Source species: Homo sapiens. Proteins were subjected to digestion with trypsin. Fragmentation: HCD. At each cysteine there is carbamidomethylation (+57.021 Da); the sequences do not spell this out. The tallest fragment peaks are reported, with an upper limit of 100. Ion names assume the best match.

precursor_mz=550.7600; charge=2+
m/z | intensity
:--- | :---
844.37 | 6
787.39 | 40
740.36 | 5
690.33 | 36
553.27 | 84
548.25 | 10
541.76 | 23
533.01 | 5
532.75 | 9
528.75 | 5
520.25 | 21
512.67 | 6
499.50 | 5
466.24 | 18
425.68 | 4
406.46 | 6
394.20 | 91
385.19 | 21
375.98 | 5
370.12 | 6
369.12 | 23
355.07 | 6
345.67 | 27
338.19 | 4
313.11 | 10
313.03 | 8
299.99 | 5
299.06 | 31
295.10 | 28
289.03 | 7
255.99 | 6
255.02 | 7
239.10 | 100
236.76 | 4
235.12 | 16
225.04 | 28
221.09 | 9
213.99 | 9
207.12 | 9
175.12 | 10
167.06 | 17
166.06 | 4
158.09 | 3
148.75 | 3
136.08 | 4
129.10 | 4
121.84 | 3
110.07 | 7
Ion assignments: 175.12 y(1), 338.19 y(2), 466.24 y(3), 553.27 y(4), 690.33 y(5), 345.67 y(5)(2+), 787.39 y(6), 394.20 y(6)(2+), 548.25 b(5), 158.09 y(1)-17, 385.19 y(6)-18(2+), 520.25 a(5), 541.76 parent-18(2+), 207.12 internal-PH-28, 235.12 internal-PH, 110.07 imm(H), 136.08 imm(Y)
Rank 1: (pyro)-QTTPHSQYR
ID confidence: high
Molecular formula: C47H69N15O16; Monoisotopic mass: 1099.5047 Da; Taxon: Homo sapiens; Measured neutral mass: 1099.505 Da; Residues the ladder does not order: Q1-T3